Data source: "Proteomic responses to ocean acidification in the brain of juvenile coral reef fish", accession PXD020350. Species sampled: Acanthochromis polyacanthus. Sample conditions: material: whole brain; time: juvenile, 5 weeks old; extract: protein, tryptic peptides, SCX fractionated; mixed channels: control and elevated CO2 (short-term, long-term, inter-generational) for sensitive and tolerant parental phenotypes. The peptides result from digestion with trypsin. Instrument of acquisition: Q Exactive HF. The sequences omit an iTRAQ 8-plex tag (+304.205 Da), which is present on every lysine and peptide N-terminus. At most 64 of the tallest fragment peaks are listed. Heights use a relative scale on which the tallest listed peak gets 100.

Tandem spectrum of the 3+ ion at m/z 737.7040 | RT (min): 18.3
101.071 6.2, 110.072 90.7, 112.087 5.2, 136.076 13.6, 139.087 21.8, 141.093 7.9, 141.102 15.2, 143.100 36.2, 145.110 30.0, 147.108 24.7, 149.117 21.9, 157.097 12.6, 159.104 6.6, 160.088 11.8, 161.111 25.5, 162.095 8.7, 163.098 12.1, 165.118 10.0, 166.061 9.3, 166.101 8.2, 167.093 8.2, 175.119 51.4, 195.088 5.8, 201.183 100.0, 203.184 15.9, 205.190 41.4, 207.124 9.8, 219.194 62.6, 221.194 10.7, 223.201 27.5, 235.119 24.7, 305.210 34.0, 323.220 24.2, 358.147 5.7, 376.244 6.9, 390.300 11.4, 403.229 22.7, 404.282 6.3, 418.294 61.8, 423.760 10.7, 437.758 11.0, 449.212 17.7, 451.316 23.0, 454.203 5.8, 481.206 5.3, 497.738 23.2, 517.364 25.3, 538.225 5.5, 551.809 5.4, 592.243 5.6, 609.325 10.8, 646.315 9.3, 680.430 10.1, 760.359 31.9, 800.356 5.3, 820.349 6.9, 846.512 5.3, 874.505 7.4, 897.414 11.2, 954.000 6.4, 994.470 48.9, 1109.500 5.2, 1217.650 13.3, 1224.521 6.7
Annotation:
- 101.071: imm Q
- 110.072: imm H
- 112.087: imm R-NH3
- 136.076: imm Y
- 175.119: y_1
- 305.210: intact tag
- 390.300: a_1
- 403.229: y_3
- 418.294: b_1
- 437.758: b_5++
- 449.212: y_7++
- 481.206: int. HLDD
- 497.738: y_8++
- 517.364: b_2
- 551.809: b_7++
- 592.243: int. PHNQD
- 609.325: b_8++
- 646.315: y_5
- 680.430: b_3
- 760.359: y_6
- 846.512: a_5
- 874.505: b_5
- 897.414: y_7
- 994.470: y_8
- 1109.500: y_9
- 1217.650: b_8
- 1224.521: y_10
ID: IVYGHLDDPHNQDIDR - high
Modifications: only the fixed ones
Chemical formula: C89[13C]7H147N28[15N]O31
Calculated mass: 2210.1023 Da
Explained intensity: 45%
Backbone bonds with an ion: 12 of 15
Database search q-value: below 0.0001
Measured neutral mass: 2210.090 Da